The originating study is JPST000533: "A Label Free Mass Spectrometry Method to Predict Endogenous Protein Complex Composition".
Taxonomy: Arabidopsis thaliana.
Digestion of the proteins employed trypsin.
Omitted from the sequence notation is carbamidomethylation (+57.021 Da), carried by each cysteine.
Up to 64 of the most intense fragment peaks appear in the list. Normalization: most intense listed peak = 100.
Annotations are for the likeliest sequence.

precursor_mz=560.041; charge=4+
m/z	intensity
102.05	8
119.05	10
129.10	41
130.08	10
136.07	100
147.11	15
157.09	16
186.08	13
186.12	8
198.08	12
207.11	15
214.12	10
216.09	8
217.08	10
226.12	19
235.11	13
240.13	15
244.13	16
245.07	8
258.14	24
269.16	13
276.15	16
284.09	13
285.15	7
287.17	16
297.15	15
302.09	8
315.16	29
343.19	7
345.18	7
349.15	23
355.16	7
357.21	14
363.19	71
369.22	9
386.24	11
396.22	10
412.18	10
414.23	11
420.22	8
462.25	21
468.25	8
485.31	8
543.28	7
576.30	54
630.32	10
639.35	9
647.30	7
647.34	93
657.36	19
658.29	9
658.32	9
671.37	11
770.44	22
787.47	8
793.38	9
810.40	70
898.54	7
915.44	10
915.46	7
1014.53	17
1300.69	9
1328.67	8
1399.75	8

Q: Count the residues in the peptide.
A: 21 amino acid residues.

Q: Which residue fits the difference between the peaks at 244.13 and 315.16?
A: The spacing of 71.03 matches alanine (A), whose residue mass is 71.04.

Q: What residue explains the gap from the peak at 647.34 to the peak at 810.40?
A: A difference of 163.06 is observed; it matches tyrosine (Y), residue mass 163.06.

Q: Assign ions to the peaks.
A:
- 147.11: y1 +K
- 276.15: y2 +E
- 363.19: y3 +S
- 462.25: y4 +V
- 576.30: y5 +N
- 647.34: y6 +A
- 810.40: y7 +Y
- 244.13: b3 +VGS
- 315.16: b4 +A
- 414.23: b5 +V
- 657.36: b7 +KD
- 770.44: b8 +L
- 898.54: b9 +K
- 343.19: b10^3+ +E
- 1328.67: b13 +GDE
- 258.14: y2-18
- 345.18: y3-18
- 630.32: y6-17
- 793.38: y7-17
- 226.12: b3-18
- 297.15: b4-18
- 396.22: b5-18
- 639.35: b7-18
- 287.17: a4
- 386.24: a5
- 207.11: YA-28 internal
- 214.12: NV internal
- 235.11: YA internal
- 245.07: DE internal
- 285.15: ANV internal
- 349.15: YAN internal
- 357.21: KDL internal
- 485.31: KDLK internal

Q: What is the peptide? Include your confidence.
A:
#1 VGSAVKDLKEGDEVYANVSEK [99%]

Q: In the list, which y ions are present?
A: y1, y2, y3, y4, y5, y6 and y7.

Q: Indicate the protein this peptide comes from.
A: NADPH-dependent alkenal/one oxidoreductase, chloroplastic (AOR, Q9ZUC1), residues 151 to 171.

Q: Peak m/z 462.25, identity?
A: That's y4 at m/z 462.25, in other words the last 4 residues (VSEK), charge 1+.

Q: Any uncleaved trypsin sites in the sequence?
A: 2, on the C-terminal side of K6 and K9.